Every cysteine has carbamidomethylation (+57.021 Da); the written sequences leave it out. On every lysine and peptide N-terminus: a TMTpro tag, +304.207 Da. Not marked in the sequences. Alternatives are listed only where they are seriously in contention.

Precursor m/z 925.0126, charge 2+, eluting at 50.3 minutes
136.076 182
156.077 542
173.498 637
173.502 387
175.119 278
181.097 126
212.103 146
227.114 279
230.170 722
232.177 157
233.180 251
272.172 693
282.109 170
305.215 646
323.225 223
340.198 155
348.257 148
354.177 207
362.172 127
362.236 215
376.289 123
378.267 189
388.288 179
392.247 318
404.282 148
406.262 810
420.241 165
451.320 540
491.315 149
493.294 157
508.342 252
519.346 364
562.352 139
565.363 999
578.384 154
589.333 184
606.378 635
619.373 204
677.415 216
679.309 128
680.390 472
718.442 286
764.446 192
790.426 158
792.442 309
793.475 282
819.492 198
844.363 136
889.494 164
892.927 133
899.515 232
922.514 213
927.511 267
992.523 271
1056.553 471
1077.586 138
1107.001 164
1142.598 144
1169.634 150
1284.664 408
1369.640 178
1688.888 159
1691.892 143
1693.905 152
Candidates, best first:
#1 TLSTGYEIDGGK | near certain
Modifications: only the fixed ones | Monoisotopic mass: 1848.0126 Da | Precursor mass error: -1.0 ppm | Matched intensity: 44% | Bonds covered: 11 of 11 | Residues whose order the peaks leave open: none
Peak annotations:
136.076	imm. Y
305.215	whole tag
378.267	a1
406.262	b1
451.320	y1
491.315	y2-NH3
508.342	y2
519.346	b2
565.363	y3
578.384	a3
606.378	b3
680.390	y4
764.446	b5
793.475	y5
899.515	a6
922.514	y6
927.511	b6
1056.553	b7
1142.598	y8
1169.634	b8
1284.664	b9

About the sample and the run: The sample originates from Rattus norvegicus. Recorded for this sample: material: whole brain. Proteolysis: trypsin. Note that the data were acquired on Orbitrap Fusion with HCD fragmentation.